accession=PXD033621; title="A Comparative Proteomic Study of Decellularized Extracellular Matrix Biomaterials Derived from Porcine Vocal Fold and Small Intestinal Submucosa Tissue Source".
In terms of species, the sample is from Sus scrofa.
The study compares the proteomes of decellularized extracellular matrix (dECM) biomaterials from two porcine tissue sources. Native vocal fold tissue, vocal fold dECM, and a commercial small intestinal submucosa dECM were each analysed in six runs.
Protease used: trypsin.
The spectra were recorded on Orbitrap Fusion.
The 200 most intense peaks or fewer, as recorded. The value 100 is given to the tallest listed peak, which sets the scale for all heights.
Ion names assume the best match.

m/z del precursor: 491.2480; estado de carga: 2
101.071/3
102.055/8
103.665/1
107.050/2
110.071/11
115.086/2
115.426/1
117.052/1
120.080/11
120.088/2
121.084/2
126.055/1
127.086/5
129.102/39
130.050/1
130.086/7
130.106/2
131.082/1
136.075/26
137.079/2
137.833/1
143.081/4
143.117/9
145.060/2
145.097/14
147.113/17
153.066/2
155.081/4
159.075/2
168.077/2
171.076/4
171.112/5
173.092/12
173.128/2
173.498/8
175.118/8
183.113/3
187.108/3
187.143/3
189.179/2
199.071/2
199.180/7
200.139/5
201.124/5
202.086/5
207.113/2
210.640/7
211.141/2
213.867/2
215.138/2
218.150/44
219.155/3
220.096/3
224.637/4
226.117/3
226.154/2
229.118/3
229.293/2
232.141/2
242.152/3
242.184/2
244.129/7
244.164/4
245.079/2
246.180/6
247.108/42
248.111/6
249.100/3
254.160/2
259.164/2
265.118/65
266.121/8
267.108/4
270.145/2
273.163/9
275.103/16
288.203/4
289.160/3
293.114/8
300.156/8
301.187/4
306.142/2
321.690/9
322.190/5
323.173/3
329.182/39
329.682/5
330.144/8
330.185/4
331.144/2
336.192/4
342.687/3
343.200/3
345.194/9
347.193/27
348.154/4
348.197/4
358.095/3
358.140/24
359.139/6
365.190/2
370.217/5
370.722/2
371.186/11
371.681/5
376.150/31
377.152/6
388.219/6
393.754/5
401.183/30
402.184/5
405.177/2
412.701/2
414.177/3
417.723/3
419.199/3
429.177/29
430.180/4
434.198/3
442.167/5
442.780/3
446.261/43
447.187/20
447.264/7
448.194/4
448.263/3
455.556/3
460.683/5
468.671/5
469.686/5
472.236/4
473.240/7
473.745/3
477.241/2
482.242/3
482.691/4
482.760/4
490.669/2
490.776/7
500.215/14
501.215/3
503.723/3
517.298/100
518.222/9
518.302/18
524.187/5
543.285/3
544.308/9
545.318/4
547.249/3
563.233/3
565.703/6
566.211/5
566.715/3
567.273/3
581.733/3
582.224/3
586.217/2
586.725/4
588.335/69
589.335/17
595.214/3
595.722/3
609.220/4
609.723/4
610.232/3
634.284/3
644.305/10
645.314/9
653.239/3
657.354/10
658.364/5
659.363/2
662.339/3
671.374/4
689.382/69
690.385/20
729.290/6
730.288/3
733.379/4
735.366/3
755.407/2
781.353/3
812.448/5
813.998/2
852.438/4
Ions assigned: 147.113 y1; 218.150 y2; 347.193 y3; 446.261 y4; 517.298 y5; 588.335 y6; 689.382 y7; 345.194 y7++; 852.438 y8; 293.114 b2; 129.102 y1-H2O; 130.086 y1-NH3; 200.139 y2-H2O; 201.124 y2-NH3; 329.182 y3-H2O; 671.374 y7-H2O; 336.192 y7-H2O++; 417.723 y8-H2O++; 275.103 b2-H2O; 376.150 b3-H2O; 447.187 b4-H2O; 518.222 b5-H2O; 102.055 a1; 265.118 a2; 482.242 prec-H2O++; 115.086 AA-CO internal; 143.081 AA internal; 143.117 AV-CO internal; 145.097 TA-CO internal; 155.081 TA-H2O internal; 171.112 AV internal; 173.092 TA internal; 226.117 TAA-H2O internal; 229.118 VE internal; 242.152 AAV internal; 244.129 TAA internal; 300.156 AVE internal; 343.200 TAAV internal; 136.075 imm(Y); 130.106 y1-H2O isotope; 137.079 imm(Y) isotope; 219.155 y2 isotope; 266.121 a2 isotope; 330.185 y3-H2O isotope; 348.197 y3 isotope; 377.152 b3-H2O isotope; 447.264 y4 isotope; 448.194 b4-H2O isotope; 448.263 y4 2nd isotope; 518.302 y5 isotope; 589.335 y6 isotope; 690.385 y7 isotope
Assignment: EYTAAVEAK
Match confidence: firm
Modifications: none
Theoretical neutral mass: 980.4815 Da
Matched intensity: 57%
Bonds covered: 8 of 8
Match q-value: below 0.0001
Measured neutral mass: 980.481 Da
Stretches of unproven order: none